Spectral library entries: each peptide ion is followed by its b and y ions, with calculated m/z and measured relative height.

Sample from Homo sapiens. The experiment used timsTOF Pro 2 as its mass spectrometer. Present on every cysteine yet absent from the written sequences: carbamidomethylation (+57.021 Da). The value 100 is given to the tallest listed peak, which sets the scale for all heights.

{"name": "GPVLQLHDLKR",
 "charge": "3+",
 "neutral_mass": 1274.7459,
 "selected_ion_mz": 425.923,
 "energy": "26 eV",
 "data": [[303.214, 32, "y2"], [334.696, 47, "y5(2+)"], [367.234, 28, "b4"], [391.238, 60, "y6(2+)"], [416.298, 58, "y3"], [455.267, 59, "y7(2+)"], [495.293, 25, "b5"], [511.809, 75, "y8(2+)"], [531.325, 100, "y4"], [561.343, 35, "y9(2+)"], [668.384, 73, "y5"], [781.468, 83, "y6"], [909.526, 73, "y7"]]}

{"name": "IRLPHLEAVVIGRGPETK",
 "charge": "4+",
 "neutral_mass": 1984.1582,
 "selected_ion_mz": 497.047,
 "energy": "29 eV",
 "data": [[248.160, 51, "y2"], [270.192, 11, "b2"], [309.198, 87, "b5(2+)"], [383.277, 22, "b3"], [429.246, 26, "y8(2+)"], [430.261, 100, "b7(2+)"], [465.780, 28, "b8(2+)"], [474.256, 11, "y4"], [478.780, 29, "y9(2+)"], [480.329, 27, "b4"], [515.314, 60, "b9(2+)"], [528.314, 33, "y10(2+)"], [563.833, 12, "y11(2+)"], [564.848, 76, "b10(2+)"], [617.388, 99, "b5"], [628.354, 28, "y12(2+)"], [744.400, 39, "y7"], [857.484, 26, "y8"], [858.494, 23, "y16(2+)"], [869.510, 12, "b16(2+)"], [956.552, 32, "y9"], [1055.621, 27, "y10"], [1128.689, 11, "b10"]]}

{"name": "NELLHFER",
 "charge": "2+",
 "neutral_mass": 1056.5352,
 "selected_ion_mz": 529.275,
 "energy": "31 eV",
 "data": [[244.093, 45, "b2"], [304.162, 48, "y2"], [357.177, 41, "b3"], [451.230, 85, "y3"], [470.261, 29, "b4"], [588.289, 72, "y4"], [701.373, 100, "y5"], [814.457, 40, "y6"], [883.431, 43, "b7"], [943.500, 9, "y7"]]}

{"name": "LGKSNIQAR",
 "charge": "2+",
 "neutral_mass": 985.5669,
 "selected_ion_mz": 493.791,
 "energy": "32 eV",
 "data": [[299.208, 15, "b3"], [374.215, 27, "y3"], [386.240, 11, "b4"], [487.299, 35, "y4"], [500.283, 14, "b5"], [601.342, 30, "y5"], [613.367, 3, "b6"], [688.374, 100, "y6"], [741.425, 6, "b7"], [816.469, 6, "y7"], [873.490, 23, "y8"]]}

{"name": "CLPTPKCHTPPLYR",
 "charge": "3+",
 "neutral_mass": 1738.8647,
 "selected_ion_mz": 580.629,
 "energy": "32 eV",
 "data": [[274.122, 73, "b2"], [323.190, 92, "y5(2+)"], [338.182, 79, "y2"], [472.222, 76, "b4"], [522.258, 17, "y8(2+)"], [548.319, 68, "y4"], [586.306, 100, "y9(2+)"], [634.832, 79, "y10(2+)"], [645.372, 97, "y5"], [733.882, 33, "y12(2+)"], [746.420, 71, "y6"], [790.424, 21, "y13(2+)"], [883.478, 78, "y7"], [1043.509, 75, "y8"], [1171.604, 21, "y9"], [1268.657, 35, "y10"]]}

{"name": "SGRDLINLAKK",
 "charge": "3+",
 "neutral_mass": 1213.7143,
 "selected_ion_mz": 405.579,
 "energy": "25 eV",
 "data": [[346.245, 31, "y3"], [416.189, 85, "b4"], [457.787, 15, "y8(2+)"], [459.329, 11, "y4"], [529.273, 100, "b5"], [534.812, 27, "b10(2+)"], [573.372, 24, "y5"], [642.357, 16, "b6"], [756.400, 17, "b7"], [940.521, 5, "b9"]]}

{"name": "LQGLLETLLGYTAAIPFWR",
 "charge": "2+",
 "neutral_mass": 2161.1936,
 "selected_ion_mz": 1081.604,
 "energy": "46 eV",
 "data": [[299.171, 79, "b3"], [361.198, 15, "y2"], [605.319, 100, "y4"], [654.382, 32, "b6"], [718.404, 69, "y5"], [755.430, 12, "b7"], [789.441, 13, "y6"], [981.598, 62, "b9"], [1038.619, 38, "b10"], [1181.610, 52, "y10"], [1201.683, 30, "b11"], [1294.694, 12, "y11"], [1407.778, 12, "y12"]]}

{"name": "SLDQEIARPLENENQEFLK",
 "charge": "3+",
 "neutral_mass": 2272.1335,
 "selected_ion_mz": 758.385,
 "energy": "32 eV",
 "data": [[316.150, 29, "b3"], [407.265, 15, "y3"], [444.209, 43, "b4"], [457.241, 62, "b8(2+)"], [505.767, 30, "b9(2+)"], [536.308, 28, "y4"], [573.251, 35, "b5"], [575.772, 18, "y9(2+)"], [626.830, 34, "b11(2+)"], [686.336, 15, "b6"], [757.373, 18, "b7"], [758.891, 33, "y12(2+)"], [778.409, 15, "y6"], [794.410, 31, "y13(2+)"], [850.952, 30, "y14(2+)"], [907.452, 31, "y7"], [913.474, 14, "b8"], [915.473, 91, "y15(2+)"], [979.503, 23, "y16(2+)"], [1021.495, 7, "y8"], [1037.016, 100, "y17(2+)"], [1150.537, 14, "y9"], [1252.653, 14, "b11"], [1360.674, 16, "y11"]]}

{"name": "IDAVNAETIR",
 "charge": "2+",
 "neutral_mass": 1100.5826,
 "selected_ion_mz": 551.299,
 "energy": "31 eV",
 "data": [[229.118, 52, "b2"], [300.155, 29, "b3"], [389.251, 21, "y3"], [513.267, 10, "b5"], [518.293, 85, "y4"], [584.304, 8, "b6"], [589.330, 38, "y5"], [703.373, 100, "y6"], [802.442, 44, "y7"], [873.479, 38, "y8"], [988.506, 63, "y9"]]}

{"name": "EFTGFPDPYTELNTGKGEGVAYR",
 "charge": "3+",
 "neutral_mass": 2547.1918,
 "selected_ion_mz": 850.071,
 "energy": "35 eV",
 "data": [[277.118, 8, "b2"], [378.166, 51, "b3"], [409.219, 37, "y3"], [435.187, 8, "b4"], [576.294, 60, "y11(2+)"], [582.256, 47, "b5"], [697.357, 46, "y13(2+)"], [747.881, 34, "y14(2+)"], [751.373, 19, "y7"], [877.939, 39, "y16(2+)"], [935.453, 30, "y17(2+)"], [983.979, 100, "y18(2+)"], [1037.537, 8, "y10"], [1057.513, 28, "y19(2+)"], [1086.024, 21, "y20(2+)"], [1136.548, 17, "y21(2+)"], [1151.580, 8, "y11"]]}

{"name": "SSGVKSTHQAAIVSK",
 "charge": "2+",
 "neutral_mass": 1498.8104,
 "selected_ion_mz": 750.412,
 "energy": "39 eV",
 "data": [[234.145, 100, "y2"], [331.161, 58, "b4"], [333.213, 56, "y3"], [446.297, 13, "y4"], [517.334, 43, "y5"], [546.288, 34, "b6"], [588.372, 34, "y6"], [647.336, 29, "b7"], [716.430, 14, "y7"], [784.395, 15, "b8"], [853.489, 34, "y8"], [954.537, 34, "y9"], [983.490, 13, "b10"], [1041.569, 72, "y10"], [1054.528, 34, "b11"], [1167.612, 48, "b12"], [1169.664, 34, "y11"], [1325.754, 29, "y13"], [1353.712, 14, "b14"]]}